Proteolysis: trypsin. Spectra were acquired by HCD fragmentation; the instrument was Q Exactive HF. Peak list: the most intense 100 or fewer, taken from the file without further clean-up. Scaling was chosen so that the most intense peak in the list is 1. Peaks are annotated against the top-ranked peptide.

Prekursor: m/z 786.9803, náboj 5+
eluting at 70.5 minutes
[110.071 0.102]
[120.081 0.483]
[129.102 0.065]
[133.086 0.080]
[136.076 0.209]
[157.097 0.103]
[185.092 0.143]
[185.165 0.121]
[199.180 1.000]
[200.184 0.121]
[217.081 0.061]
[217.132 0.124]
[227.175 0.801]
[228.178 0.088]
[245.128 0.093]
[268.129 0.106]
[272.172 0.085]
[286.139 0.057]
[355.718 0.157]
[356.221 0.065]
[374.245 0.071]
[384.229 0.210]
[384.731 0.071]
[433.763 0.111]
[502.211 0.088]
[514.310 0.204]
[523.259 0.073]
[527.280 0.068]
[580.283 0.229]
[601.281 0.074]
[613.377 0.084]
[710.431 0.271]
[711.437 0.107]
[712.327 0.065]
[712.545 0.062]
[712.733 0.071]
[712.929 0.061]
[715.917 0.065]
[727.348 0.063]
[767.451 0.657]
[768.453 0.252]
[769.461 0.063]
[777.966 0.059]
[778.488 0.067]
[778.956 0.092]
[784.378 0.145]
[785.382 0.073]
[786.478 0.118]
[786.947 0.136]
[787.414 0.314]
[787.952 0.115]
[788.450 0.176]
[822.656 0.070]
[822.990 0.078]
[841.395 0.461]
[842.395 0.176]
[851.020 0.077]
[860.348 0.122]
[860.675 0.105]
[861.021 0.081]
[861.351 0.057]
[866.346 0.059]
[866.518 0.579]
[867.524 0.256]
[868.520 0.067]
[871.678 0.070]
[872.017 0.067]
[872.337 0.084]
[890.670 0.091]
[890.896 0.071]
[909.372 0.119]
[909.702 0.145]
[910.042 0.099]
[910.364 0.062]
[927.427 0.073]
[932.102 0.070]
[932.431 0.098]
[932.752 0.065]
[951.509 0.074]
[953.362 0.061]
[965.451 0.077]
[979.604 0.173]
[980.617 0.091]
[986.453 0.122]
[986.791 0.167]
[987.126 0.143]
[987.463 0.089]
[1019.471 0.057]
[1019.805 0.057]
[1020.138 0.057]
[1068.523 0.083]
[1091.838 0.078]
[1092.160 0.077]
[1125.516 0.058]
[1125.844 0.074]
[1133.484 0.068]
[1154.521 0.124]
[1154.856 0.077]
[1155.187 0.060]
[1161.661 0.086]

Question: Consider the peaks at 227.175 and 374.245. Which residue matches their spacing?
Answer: The gap is 147.070, which matches phenylalanine (F), residue mass 147.068.

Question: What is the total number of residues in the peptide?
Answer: The peptide has 34 residues.

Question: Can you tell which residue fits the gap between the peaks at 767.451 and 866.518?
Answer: Observed 99.067, residue mass 99.068, matched to valine (V).

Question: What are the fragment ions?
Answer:
110.071  immonium H
120.081  immonium F
129.102  int. VG-CO
136.076  immonium Y
157.097  int. VG
185.092  int. PS
199.180  a2
200.184  a2 isotope
217.081  int. SE
217.132  int. FP-CO
227.175  b2
228.178  b2 isotope
245.128  int. FP
268.129  int. PST-H2O
272.172  y2
286.139  int. PST
355.718  y6^2+
356.221  y6^2+ isotope
374.245  b3
384.229  y7^2+
384.731  y7^2+ isotope
433.763  y8^2+
502.211  int. PSTSE
514.310  y4
601.281  int. PSTSEV
613.377  y5
710.431  y6
711.437  y6 isotope
712.327  y31^5+
715.917  y13^2+
767.451  y7
768.453  y7 isotope
769.461  y7 2nd isotope
866.518  y8
867.524  y8 isotope
868.520  y8 2nd isotope
932.102  y24^3+
932.431  y24^3+ isotope
979.604  y9
986.453  y25^3+
986.791  y25^3+ isotope
987.126  y25^3+ 2nd isotope
987.463  y25^3+ 3rd isotope
1019.471  y26^3+
1019.805  y26^3+ isotope
1020.138  y26^3+ 2nd isotope

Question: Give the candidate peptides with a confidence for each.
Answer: IIFPSTSEVYGM[+15.9949]C[+57.0215]SDKYFDEDHSNLIVGPVNKPR
Probability: 99%
Close rivals: none found